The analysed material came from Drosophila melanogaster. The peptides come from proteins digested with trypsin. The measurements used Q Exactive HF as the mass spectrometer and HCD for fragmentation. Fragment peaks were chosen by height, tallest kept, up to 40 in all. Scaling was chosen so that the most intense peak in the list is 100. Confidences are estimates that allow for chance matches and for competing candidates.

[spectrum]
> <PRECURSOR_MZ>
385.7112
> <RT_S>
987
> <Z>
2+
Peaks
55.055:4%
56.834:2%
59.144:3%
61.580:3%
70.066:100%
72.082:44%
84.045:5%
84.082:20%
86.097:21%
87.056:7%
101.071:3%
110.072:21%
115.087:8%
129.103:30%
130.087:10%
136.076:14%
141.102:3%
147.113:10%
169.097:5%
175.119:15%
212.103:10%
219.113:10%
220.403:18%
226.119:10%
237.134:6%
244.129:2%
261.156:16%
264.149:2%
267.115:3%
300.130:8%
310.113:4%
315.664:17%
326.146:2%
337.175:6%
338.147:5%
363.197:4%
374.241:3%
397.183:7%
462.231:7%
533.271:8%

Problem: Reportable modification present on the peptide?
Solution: None to report.

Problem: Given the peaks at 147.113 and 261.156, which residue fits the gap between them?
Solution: The gap equals 114.043 and corresponds to asparagine (N), which has a residue mass of 114.043.

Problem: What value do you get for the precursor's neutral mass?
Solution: Neutral mass: 769.408 Da; formula: (m/z − 1.00728) × 2.

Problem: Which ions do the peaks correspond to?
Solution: y1 +K (147.113), y2 +N (261.156), y3 +L (374.241), b2 +PN (212.103), b3 +N (326.146), b4 +A (397.183), y1-H2O (129.103), y1-NH3 (130.087), y2-NH3 (244.129), NNA internal (300.130), immonium P (70.066), immonium K-NH3 (84.082), immonium L/I (86.097), immonium N (87.056)

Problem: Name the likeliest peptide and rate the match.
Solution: {"PNNALNK": "98%"}

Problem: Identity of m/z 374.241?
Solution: m/z 374.241 is y3: the last 3 residues (LNK), charge 1+.

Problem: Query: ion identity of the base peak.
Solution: That peak, m/z 70.066, is immonium P: the immonium ion of proline.